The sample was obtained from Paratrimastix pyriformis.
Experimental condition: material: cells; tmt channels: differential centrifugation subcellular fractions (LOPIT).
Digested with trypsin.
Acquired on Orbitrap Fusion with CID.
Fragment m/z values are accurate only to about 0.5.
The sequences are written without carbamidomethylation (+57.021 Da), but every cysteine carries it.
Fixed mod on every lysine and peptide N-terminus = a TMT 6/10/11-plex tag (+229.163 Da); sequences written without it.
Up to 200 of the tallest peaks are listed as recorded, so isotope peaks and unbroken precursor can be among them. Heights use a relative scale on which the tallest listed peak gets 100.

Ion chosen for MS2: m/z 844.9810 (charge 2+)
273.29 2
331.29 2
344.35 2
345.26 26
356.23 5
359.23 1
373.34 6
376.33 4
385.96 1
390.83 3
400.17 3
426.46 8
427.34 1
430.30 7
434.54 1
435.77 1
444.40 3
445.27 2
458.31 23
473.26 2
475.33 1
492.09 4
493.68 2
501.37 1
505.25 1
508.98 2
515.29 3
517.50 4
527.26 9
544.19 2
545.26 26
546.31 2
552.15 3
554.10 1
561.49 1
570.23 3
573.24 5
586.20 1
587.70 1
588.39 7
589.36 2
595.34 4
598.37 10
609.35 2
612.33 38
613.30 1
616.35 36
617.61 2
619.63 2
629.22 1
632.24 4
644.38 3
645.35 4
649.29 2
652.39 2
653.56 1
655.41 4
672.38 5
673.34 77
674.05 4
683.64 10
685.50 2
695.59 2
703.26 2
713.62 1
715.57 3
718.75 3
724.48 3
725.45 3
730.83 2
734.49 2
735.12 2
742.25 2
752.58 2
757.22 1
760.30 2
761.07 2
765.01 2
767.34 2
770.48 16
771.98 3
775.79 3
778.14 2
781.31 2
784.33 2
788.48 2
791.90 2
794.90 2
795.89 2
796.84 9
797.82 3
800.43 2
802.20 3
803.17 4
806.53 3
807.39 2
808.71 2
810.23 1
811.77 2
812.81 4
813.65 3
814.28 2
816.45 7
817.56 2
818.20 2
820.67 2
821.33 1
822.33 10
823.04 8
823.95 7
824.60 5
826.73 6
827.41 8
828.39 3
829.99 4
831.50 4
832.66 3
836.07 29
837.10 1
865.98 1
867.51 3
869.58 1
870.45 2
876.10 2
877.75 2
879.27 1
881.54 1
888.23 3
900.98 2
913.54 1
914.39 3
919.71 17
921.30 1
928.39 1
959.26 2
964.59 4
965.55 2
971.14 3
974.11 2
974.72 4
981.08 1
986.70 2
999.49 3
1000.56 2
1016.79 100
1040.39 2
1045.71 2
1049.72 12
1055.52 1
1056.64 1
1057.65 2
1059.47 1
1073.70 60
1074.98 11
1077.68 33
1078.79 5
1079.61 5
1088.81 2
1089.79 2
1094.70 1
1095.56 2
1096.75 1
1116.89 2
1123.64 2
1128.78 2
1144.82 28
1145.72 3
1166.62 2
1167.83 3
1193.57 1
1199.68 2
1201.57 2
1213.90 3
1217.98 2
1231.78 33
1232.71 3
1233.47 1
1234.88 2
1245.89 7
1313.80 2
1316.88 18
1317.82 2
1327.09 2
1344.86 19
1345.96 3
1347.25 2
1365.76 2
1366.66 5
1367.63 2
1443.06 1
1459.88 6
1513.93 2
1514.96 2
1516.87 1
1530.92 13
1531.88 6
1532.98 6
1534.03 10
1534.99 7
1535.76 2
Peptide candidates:
- DLSAGPPPLPAAPTR, probability 99%
Monoisotopic mass: 1687.9460 Da | Precursor mass error: +0.9 ppm | Intensity explained: 62% | Bonds covered: 13 of 14 | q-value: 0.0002
Interpreted peaks:
m/z 373.34: y3
m/z 444.40: y4
m/z 515.29: y5
m/z 612.33: y6
m/z 725.45: y7
m/z 822.33: y8
m/z 919.71: y9
m/z 1016.79: y10
m/z 1073.70: y11
m/z 1144.82: y12
m/z 1231.78: y13
m/z 1344.86: y14
m/z 345.26: b1
m/z 458.31: b2
m/z 545.26: b3
m/z 616.35: b4
m/z 673.34: b5
m/z 770.48: b6
m/z 867.51: b7
m/z 964.59: b8
m/z 1077.68: b9
m/z 1245.89: b11
m/z 1316.88: b12
m/z 1514.96: b14
m/z 356.23: y3-NH3
m/z 595.34: y6-NH3
m/z 527.26: b3-H2O
m/z 598.37: b4-H2O
m/z 655.41: b5-H2O
m/z 430.30: a2
m/z 517.50: a3
m/z 588.39: a4
m/z 645.35: a5
m/z 1049.72: a9
m/z 836.07: parent-H2O^2
m/z 546.31: b3 isotope
m/z 613.30: y6 isotope
m/z 965.55: b8 isotope
m/z 1078.79: b9 isotope
m/z 1145.72: y12 isotope
m/z 1232.71: y13 isotope
m/z 1317.82: b12 isotope
m/z 1345.96: y14 isotope